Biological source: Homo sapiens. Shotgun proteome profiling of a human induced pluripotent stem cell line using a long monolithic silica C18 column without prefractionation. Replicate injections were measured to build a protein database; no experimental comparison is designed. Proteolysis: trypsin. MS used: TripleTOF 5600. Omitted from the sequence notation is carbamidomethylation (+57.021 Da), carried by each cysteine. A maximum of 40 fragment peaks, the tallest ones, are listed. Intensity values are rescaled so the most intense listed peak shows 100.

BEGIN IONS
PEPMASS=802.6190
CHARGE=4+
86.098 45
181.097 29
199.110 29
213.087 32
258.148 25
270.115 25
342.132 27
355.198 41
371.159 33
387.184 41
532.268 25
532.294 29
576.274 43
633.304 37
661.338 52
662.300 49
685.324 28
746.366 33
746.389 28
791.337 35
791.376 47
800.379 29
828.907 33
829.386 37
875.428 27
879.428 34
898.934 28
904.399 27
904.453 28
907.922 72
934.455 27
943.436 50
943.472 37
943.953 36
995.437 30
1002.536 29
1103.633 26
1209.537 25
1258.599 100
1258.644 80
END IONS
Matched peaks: 662.300 [y6]; 791.337 [y7]; 1258.599 [y11]; 800.379 [y14^2]; 907.922 [y17^2]; 943.436 [y18^2]; 576.274 [b5]; 746.366 [b7]; 875.428 [b8]; 258.148 [y2-18]; 387.184 [y3-18]; 685.324 [y12-18^2]; 791.376 [y14-18^2]; 181.097 [int(PT-18)]; 199.110 [int(PT)]; 213.087 [int(DP)]; 342.132 [int(PDE)]; 355.198 [int(PEK)]; 371.159 [int(TGPD)]; 86.098 [L/I immonium]
Call: VDPTYGLESSCIAGTGPDEPEKLEGAEEEK - 90%
PTMs: only the fixed ones
Molecular formula: C135H211N33O55S
Theoretical neutral mass: 3206.4449 Da
Bond coverage: 9 of 29
Protein: SWI/SNF complex subunit SMARCC1 (SMARCC1, Q92922)
Protein positions: 751-780
Species: Homo sapiens
Precursor neutral mass: 3206.447 Da